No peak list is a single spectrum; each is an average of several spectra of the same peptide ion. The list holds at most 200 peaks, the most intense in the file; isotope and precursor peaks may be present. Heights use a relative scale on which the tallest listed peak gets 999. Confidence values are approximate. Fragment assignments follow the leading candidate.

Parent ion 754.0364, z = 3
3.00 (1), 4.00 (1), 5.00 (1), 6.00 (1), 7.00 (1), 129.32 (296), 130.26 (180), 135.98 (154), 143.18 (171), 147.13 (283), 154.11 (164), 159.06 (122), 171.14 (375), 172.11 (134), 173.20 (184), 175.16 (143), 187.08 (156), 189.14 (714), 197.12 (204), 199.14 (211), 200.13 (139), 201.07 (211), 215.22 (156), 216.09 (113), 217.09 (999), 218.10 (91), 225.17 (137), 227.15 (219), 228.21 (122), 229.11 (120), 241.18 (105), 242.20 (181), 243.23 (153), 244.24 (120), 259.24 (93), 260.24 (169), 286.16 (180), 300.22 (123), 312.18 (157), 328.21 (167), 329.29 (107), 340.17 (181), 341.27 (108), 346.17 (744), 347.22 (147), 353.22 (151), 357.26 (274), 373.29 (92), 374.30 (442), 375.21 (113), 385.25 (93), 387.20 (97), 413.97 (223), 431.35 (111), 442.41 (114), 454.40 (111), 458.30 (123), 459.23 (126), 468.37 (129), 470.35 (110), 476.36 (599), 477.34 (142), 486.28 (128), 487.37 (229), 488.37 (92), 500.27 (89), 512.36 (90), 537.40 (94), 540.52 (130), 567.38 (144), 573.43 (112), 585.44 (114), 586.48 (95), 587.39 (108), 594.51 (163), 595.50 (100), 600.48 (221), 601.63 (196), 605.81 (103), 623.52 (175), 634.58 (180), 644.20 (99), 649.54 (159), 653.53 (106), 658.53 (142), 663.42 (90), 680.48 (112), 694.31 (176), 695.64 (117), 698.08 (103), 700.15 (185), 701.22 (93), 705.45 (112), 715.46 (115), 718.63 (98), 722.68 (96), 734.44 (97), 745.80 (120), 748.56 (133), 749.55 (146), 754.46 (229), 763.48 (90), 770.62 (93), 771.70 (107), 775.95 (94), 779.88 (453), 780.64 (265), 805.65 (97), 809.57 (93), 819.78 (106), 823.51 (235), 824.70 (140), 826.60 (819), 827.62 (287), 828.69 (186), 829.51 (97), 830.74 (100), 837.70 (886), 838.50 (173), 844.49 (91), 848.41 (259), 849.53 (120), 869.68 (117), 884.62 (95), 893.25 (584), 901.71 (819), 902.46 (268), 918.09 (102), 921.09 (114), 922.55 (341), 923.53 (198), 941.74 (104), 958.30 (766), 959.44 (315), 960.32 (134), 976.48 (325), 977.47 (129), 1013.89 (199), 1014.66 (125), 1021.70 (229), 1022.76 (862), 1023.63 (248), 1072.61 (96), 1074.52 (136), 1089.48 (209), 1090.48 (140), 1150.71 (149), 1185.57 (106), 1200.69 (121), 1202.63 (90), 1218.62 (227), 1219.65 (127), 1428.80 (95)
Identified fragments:
147.13  y1 +K
260.24  y2 +L
374.30  y3 +N
487.37  y4 +I
600.48  y5 +L
826.60  y7 +PE
605.81  y10++ +RLD
634.58  y11++ +G
700.15  y12++ +M
779.88  y13++ +C[+57.0215]
837.70  y14++ +D
901.71  y15++ +Q
958.30  y16++ +L
1022.76  y17++ +E
217.09  b2 +SE
346.17  b3 +E
459.23  b4 +L
587.39  b5 +Q
242.20  y2-H2O
357.26  y3-NH3
470.35  y4-NH3
199.14  b2-H2O
189.14  a2
375.21  y3 iso1
488.37  y4 iso1
827.62  y7 iso1
Interpretation: SEELQDC[+57.0215]MGRLDPELINLK
Estimated confidence: 99%
Elemental formula: C94H158N26O34S2
Backbone bonds with an ion: 14 of 18

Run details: Sample species: Zea mays. MS/MS fragmentation: HCD. Fragment masses are of low resolution, good to about 0.5 m/z.